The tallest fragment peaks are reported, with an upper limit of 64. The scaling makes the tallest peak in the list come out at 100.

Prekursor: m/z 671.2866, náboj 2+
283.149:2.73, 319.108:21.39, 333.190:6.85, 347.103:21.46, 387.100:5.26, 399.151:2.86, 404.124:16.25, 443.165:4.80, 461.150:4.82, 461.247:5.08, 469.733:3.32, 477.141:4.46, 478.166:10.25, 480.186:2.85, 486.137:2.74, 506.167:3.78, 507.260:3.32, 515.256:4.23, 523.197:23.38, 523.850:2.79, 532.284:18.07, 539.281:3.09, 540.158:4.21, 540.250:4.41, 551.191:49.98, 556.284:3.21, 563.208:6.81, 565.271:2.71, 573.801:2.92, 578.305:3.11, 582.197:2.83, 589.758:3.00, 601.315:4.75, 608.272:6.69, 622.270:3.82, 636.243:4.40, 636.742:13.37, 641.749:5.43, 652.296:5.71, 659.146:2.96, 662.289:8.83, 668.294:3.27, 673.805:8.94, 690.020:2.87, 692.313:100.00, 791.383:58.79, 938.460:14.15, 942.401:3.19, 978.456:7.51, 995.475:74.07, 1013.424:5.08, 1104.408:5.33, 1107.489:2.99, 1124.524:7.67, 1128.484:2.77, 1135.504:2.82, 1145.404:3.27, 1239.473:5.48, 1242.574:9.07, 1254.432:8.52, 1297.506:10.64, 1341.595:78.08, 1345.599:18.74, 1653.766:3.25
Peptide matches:
1) (cam)-C(cam)EGFVC(cam)AQTGR [highly likely, 90%]
Mods: carbamidomethylation on the N-terminus, carbamidomethylation on C1 and carbamidomethylation on C6 | Elemental formula: C53H84N18O19S2 | Monoisotopic mass: 1340.5602 Da | Share of listed intensity explained: 59% | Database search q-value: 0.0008 | Source protein: Complement component C8 beta chain (C8B, P07358) | Protein positions: 122-132 | Neutral mass: 1340.559 Da
Peak annotations:
333.190: y3
461.247: y4
532.284: y5
692.313: y6
791.383: y7
938.460: y8
469.733: y8++
995.475: y9
1124.524: y10
347.103: b2
404.124: b3
551.191: b4
515.256: y5-NH3
978.456: y9-NH3
1107.489: y10-NH3
319.108: a2
523.197: a4
662.289: precursor-H2O++

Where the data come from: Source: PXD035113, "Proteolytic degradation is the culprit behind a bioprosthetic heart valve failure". Organism of origin: Homo sapiens. The study asks which factors drive structural valve deterioration of bioprosthetic heart valves fixed with ethylene glycol diglycidyl ether (EGDE) instead of glutaraldehyde. Proteomes of EGDE-treated bioprosthetic valves explanted because of structural valve deterioration were compared with native aortic valves excised for calcific aortic valve disease. Digestion enzyme: trypsin. Note that the instrument was maXis.